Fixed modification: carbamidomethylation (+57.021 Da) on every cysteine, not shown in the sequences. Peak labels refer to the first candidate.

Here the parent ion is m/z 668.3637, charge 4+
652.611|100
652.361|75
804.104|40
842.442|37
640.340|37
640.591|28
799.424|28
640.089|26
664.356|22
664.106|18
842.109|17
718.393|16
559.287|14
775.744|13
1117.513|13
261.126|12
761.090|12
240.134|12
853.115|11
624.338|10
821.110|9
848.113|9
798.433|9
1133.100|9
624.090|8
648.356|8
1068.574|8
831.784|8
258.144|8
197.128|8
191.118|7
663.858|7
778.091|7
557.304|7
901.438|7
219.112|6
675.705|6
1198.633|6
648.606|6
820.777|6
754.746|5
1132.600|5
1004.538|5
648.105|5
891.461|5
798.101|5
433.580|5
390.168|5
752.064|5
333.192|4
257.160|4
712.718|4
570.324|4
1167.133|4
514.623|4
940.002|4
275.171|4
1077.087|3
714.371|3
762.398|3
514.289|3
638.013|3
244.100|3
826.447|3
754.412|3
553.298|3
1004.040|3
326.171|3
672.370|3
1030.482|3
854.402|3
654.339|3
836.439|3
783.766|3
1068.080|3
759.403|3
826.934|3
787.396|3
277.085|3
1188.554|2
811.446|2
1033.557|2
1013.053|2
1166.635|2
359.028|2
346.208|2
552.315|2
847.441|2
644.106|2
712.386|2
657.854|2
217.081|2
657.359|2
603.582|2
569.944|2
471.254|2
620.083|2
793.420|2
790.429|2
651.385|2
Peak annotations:
275.17,y2
346.21,y3
433.58,y11(3+)
514.29,y13(3+)
557.30,y14(3+)
638.01,y16(3+)
1013.05,y17(2+)
675.71,y17(3+)
1077.09,y18(2+)
718.39,y18(3+)
761.09,y19(3+)
804.10,y20(3+)
853.12,y21(3+)
640.09,y21(4+)
261.13,b2
390.17,b3
759.40,b6
714.37,b17(3+)
752.06,b18(3+)
775.74,b19(3+)
1198.63,b20(2+)
799.42,b20(3+)
842.11,b21(3+)
257.16,y2-H2O
258.14,y2-NH3
826.45,y14-H2O(2+)
826.93,y14-NH3(2+)
891.46,y15-NH3(2+)
1004.54,y17-NH3(2+)
1068.08,y18-H2O(2+)
1068.57,y18-NH3(2+)
197.13,b2-CH4SO
326.17,b3-CH4SO
652.36,p-CH4SO(4+)
663.86,p-H2O(4+)
664.11,p-NH3(4+)
514.62,y13(3+) iso1
640.34,y21(4+) iso1
640.59,y21(4+) iso2
652.61,p-CH4SO(4+) iso1
664.36,p-NH3(4+) iso1
842.44,b21(3+) iso1
Rank 1: IM(ox)EKQLLEELERQRQAELAAQK
Probability correct: 99%
PTMs: oxidation on M2 | Monoisotopic mass: 2669.4170 Da | Matched intensity: 70% | Bond coverage: 14 of 21 | From protein: Arginine and glutamate-rich protein 1 (ARGLU1, Q9NWB6) | Location: 167-188 | Measured neutral mass: 2669.426 Da

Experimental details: Material from Homo sapiens was analysed. Conditions of this sample: strain: HEK293T; material: cells. Proteolysis was carried out with trypsin. MS2 fragmentation method: HCD.